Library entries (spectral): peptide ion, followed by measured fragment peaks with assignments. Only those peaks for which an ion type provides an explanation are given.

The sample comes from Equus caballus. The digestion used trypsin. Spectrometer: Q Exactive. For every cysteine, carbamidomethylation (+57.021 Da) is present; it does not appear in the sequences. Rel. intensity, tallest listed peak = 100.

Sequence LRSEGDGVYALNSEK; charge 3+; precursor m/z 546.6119
102.056	3	immonium E
129.103	12	y1-H2O
130.087	6	y1-NH3
136.076	100	immonium Y
147.113	10	y1
157.134	10	AL-CO internal
185.129	7	AL internal
189.088	3	SE-CO internal
202.083	5	NS internal
207.114	14	YA-CO internal
217.083	5	SE internal
228.135	5	LN internal
235.109	11	YA internal
253.167	8	b2-NH3
258.146	7	y2-H2O
270.193	3	b2
276.157	5	y2
299.172	3	ALN internal
313.115	3	NSE-H2O internal
315.168	2	LNS internal
331.126	3	NSE internal
363.189	14	y3
460.205	4	y4-NH3
477.232	15	y4
486.269	6	b4
543.290	4	b5
590.316	22	y5
658.318	25	b6
661.354	25	y6
687.345	7	a7
715.339	52	b7
786.413	26	a8
814.408	19	b8
824.417	17	y7
977.471	3	b9
Assignment confidence: near certain

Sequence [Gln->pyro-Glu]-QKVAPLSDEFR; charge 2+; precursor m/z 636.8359
120.082	12	immonium F
175.120	41	y1
222.125	23	b2-H2O
240.135	45	b2
321.193	38	b3-H2O
322.188	7	y2
339.204	28	b3
382.246	13	a4
410.241	21	b4
451.231	24	y3
653.292	30	y5
766.375	13	y6
863.428	100	y7
934.464	27	y8
Assignment confidence: near certain